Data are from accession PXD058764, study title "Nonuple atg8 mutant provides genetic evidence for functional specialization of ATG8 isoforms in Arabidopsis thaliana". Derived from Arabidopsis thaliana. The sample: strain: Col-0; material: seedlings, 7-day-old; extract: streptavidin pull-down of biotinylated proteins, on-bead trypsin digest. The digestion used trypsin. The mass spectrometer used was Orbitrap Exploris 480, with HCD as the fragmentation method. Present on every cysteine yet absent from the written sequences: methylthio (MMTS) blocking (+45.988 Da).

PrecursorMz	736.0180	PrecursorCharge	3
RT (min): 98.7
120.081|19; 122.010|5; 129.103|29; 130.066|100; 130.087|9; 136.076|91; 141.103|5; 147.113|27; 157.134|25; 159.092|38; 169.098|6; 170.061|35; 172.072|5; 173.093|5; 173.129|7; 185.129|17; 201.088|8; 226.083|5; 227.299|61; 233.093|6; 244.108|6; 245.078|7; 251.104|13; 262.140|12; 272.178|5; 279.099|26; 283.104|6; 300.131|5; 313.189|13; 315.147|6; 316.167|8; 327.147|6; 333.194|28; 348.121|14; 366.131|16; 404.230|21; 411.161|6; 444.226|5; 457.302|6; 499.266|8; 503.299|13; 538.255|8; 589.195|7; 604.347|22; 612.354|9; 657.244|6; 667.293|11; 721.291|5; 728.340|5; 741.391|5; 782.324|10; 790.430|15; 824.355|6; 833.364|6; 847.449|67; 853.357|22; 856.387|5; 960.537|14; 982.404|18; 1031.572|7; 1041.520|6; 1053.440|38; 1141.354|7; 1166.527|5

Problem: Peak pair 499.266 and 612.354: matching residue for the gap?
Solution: The gap amounts to 113.088; the matching residue is leucine or isoleucine (L/I) at residue mass 113.084.

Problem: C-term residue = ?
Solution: The residue is lysine (K).

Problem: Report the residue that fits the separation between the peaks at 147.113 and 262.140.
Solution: The spacing of 115.027 matches aspartate (D), whose residue mass is 115.027.

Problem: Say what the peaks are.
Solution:
ion	m/z
y1	147.113
y2	262.140
y4	538.255
y5	667.293
y6	782.324
y7	853.357
y8	982.404
y9	1053.440
y10	1166.527
b2	185.129
b3	313.189
b4	499.266
b5	612.354
b6	741.391
y1-H2O	129.103
y1-NH3	130.087
a2	157.134
internal-GNQ	300.131
immonium F	120.081
immonium W	159.092

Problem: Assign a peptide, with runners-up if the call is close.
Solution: AIQWLEGNQLAEADEFEDK (confidence 99%)

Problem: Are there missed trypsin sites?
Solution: Missed sites: 0.

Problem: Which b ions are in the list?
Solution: b2, b3, b4, b5 and b6.

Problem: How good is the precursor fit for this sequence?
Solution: A theoretical m/z of 736.0148 puts the error at +4.3 ppm.